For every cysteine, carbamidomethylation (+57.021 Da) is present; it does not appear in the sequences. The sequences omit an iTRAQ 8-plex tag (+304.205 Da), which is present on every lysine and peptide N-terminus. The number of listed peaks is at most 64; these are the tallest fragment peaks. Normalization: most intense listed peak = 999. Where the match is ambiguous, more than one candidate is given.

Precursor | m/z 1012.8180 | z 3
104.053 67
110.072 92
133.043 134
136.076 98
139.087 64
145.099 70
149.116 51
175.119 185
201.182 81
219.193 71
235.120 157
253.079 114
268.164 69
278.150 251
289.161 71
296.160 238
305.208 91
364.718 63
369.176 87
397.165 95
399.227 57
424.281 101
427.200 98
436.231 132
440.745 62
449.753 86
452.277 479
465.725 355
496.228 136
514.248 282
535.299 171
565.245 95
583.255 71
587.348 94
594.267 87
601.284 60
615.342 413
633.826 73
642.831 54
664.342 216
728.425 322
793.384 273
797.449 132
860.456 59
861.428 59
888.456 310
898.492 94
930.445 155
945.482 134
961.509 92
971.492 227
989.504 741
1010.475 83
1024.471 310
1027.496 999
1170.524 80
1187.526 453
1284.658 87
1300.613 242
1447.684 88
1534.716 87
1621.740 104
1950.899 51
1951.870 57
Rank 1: FYLCTPPTMSSFLCPHEEVFNR 0.99
Precursor error: +1.2 ppm
Bonds covered: 20 of 21
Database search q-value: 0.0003
Neutral mass: 3035.432 Da
Peak identities:
1027.50: y8
989.50: b5
452.28: b1
1187.53: y9
615.34: b2
465.73: y7(2+)
728.43: b3
1024.47: y17(2+)
888.46: b4
514.25: y8(2+)
793.38: y6
278.15: TPP-H2O internal
1300.61: y10
296.16: TPP internal
971.49: b5-H2O
664.34: y5
175.12: y1
535.30: y4
235.12: PH internal
930.45: y7
133.04: immonium C(cam)
436.23: y3
1621.74: y13
424.28: a1
136.08: immonium Y
427.20: PPTM internal
587.35: a2
110.07: immonium H
961.51: a5
1447.68: y11
1534.72: y12
594.27: y9(2+)
1284.66: b8
1010.48: y8-NH3
289.16: y2
104.05: immonium M
1950.90: y16

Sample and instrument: The analysed material came from Penaeus vannamei. Conditions of this sample: material: hepatopancreas; treatment: white spot syndrome virus infection; time: 12 h post infection. Digestion enzyme: trypsin. The instrument used was Q Exactive HF.